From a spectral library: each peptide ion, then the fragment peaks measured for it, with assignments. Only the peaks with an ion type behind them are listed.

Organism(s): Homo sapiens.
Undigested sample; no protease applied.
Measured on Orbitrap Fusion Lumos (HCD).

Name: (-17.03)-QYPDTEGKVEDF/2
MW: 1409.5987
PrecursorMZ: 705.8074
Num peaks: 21
120.081 91 imm(F)
136.076 69 imm(Y)
166.086 89 y1+
247.108 33 a2+
281.113 67 y2+
296.124 46 PDT-H2O internal
314.134 57 PDT internal
414.235 20 EGKV internal
443.177 39 PDTE internal
559.753 51 y10-H2O++
568.758 100 y10++
570.220 18 b5-H2O+
628.293 31 PDTEGK internal
637.318 23 y5+
694.340 93 y6+
823.384 33 y7+
924.429 64 y8+
1021.452 26 y9-H2O+
1039.457 67 y9+
1130.496 34 b10+
1245.526 35 b11+
How sure: 0.99

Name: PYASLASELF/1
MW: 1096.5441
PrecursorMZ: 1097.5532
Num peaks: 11
233.128 80 a2+
261.123 81 b2+
332.160 100 b3+
419.194 87 b4+
504.283 52 a5+
514.266 39 b5-H2O+
532.277 26 b5+
575.323 19 a6+
603.316 37 b6+
801.387 75 b8-H2O+
819.401 38 b8+
How sure: 0.99

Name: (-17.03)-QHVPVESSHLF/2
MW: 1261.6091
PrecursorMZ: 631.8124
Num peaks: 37
110.071 5 imm(H)
120.081 4 imm(F)
166.086 3 y1+
169.133 2 VP-CO internal
197.128 2 VP internal
221.103 12 a2+
249.098 100 b2+
251.150 3 HL internal
279.170 2 y2+
312.130 2 SSH internal
320.172 12 a3+
326.171 3 PVE internal
338.183 2 SHL internal
348.167 36 b3+
413.203 1 PVES internal
416.230 7 y3+
425.215 2 SSHL internal
441.174 1 ESSH internal
458.232 5 y8++
483.727 2 b9-H2O++
492.731 6 b9++
500.235 1 PVESS internal
503.261 2 y4+
507.766 1 y9++
516.294 1 a5+
544.288 1 b5+
590.295 5 y5+
637.295 15 PVESSH internal
673.331 1 b6+
701.324 1 y6-H2O+
719.335 7 y6+
818.404 4 y7+
829.388 2 b8-H2O+
897.446 5 y8-H2O+
915.458 67 y8+
984.454 2 b9+
1014.523 3 y9+
How sure: 0.99

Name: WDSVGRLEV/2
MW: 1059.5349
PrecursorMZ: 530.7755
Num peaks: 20
118.086 6 y1+
159.092 47 imm(W)
159.113 4 SV-CO internal
187.108 9 SV internal
215.139 8 LE-CO internal
229.118 7 y2-H2O+
243.134 7 LE internal
274.119 4 a2+
302.114 18 b2+
371.135 5 b3-H2O+
389.145 4 b3+
463.722 11 b8-NH3++
522.260 16 parent-NH3++
555.326 4 y5-H2O+
573.336 41 y5+
672.404 28 y6+
701.335 4 b6+
759.436 100 y7+
856.456 5 y8-H2O+
874.463 81 y8+
How sure: 0.99

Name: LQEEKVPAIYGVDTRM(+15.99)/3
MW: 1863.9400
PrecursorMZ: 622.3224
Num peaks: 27
129.102 44 GV-CO internal
136.076 100 imm(Y)
157.097 5 GV internal
212.103 6 y3++
221.092 13 YG internal
225.124 11 b2-NH3+
242.150 27 b2+
359.205 11 y3-CH4SO+
423.201 37 y3+
429.195 16 y7++
474.231 8 y4-CH4SO+
486.258 12 EEKV internal
538.229 36 y4+
630.324 29 y6-CH4SO+
637.297 25 y5+
694.320 97 y6+
727.401 26 b6+
793.385 39 y7-CH4SO+
812.405 10 y14++
857.382 69 y7+
867.495 9 a8+
878.465 8 b8-NH3+
895.487 55 b8+
970.469 10 y8+
980.579 8 a9+
1008.572 48 b9+
1138.561 30 y10+
How sure: 0.99

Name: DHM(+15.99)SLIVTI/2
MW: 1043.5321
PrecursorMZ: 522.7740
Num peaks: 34
110.071 3 imm(H)
132.102 29 y1+
173.129 5 SL-CO internal
183.113 5 SL-H2O internal
201.124 18 SL internal
215.139 11 y2-H2O+
233.150 98 y2+
253.093 10 b2+
300.626 3 b5++
314.208 7 y3-H2O+
332.218 3 y3+
348.159 3 b6-H2O++
357.169 5 b6++
400.128 12 b3+
448.222 3 b8-H2O++
457.225 5 b8++
461.244 3 M(+15.99)SLI internal
469.150 5 b4-H2O+
487.160 17 b4+
513.770 5 parent-H2O++
536.248 5 b5-CH4SO+
572.250 13 a5+
582.235 34 b5-H2O+
600.245 66 b5+
649.331 10 b6-CH4SO+
685.333 11 a6+
695.318 8 b6-H2O+
713.329 100 b6+
748.401 12 b7-CH4SO+
784.404 7 a7+
794.388 5 b7-H2O+
812.398 46 b7+
895.437 13 b8-H2O+
913.445 8 b8+
How sure: 0.99